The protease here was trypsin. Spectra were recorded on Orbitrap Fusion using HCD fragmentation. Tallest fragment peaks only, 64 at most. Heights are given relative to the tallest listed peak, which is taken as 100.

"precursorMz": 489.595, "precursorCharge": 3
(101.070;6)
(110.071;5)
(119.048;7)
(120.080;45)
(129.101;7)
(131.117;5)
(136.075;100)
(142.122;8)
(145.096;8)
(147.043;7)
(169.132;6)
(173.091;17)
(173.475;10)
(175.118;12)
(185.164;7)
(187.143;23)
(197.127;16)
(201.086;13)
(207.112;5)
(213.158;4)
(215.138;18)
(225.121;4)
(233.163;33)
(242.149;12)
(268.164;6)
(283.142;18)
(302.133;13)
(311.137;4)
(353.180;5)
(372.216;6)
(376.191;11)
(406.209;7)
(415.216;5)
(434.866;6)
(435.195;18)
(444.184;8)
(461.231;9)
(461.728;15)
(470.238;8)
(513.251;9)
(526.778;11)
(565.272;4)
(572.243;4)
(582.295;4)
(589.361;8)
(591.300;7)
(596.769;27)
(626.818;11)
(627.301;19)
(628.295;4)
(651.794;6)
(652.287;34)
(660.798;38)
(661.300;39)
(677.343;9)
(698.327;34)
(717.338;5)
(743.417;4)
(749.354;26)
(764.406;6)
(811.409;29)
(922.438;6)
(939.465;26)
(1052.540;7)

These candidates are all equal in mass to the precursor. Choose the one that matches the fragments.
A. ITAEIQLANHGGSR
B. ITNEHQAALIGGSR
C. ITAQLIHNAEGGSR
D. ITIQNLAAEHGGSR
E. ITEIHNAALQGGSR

A, namely ITAEIQLANHGGSR.

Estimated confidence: confident
Peak labels: 101.070 = Imm-Q; 110.071 = Imm-H; 175.118 = y1; 187.143 = a2; 197.127 = b2-H2O; 215.138 = b2; 268.164 = b3-H2O; 302.133 = internal TAE; 376.191 = y4; 406.209 = y8++; 415.216 = b4; 461.231 = y9-H2O++; 461.728 = y9-NH3++; 470.238 = y9++; 513.251 = y5; 526.778 = y10++; 582.295 = y11-H2O++; 591.300 = y11++; 626.818 = y12++; 677.343 = y13++; 698.327 = y7; 811.409 = y8; 922.438 = y9-NH3; 939.465 = y9